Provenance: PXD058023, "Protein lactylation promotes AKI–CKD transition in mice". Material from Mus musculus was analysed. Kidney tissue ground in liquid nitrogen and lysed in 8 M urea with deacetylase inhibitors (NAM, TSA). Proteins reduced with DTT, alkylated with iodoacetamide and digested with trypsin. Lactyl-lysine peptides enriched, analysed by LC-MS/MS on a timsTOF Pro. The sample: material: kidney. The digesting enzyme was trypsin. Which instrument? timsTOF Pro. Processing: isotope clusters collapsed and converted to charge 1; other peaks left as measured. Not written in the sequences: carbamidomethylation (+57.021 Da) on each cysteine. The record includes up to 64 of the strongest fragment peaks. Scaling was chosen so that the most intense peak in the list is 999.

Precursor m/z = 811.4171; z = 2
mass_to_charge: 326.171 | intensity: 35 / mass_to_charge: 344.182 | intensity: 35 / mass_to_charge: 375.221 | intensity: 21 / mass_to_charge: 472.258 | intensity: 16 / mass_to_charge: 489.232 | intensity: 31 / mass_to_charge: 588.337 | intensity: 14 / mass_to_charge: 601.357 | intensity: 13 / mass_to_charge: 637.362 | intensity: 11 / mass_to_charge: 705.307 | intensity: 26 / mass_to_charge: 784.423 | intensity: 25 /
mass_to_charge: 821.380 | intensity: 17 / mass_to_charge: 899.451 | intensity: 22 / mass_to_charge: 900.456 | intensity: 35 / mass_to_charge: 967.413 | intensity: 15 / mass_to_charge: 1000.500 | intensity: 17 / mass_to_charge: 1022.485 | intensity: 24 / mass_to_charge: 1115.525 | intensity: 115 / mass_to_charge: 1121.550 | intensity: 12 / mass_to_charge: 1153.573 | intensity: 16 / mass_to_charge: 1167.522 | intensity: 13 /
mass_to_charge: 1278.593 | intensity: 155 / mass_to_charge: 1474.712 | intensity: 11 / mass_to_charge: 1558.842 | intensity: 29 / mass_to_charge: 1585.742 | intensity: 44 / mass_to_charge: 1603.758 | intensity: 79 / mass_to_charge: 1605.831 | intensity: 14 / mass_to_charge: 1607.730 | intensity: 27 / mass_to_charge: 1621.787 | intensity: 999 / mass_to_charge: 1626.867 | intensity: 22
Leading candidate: IM[Oxidation]LK[hydroxyisobutyryl]NVEDFTGPR, uncertain, 40% or other, uncertain, 60%
Precursor neutral mass: 1620.820 Da
Marked peaks:
- y7, 821.380
- b4, 588.337
- b6-NH3, 784.423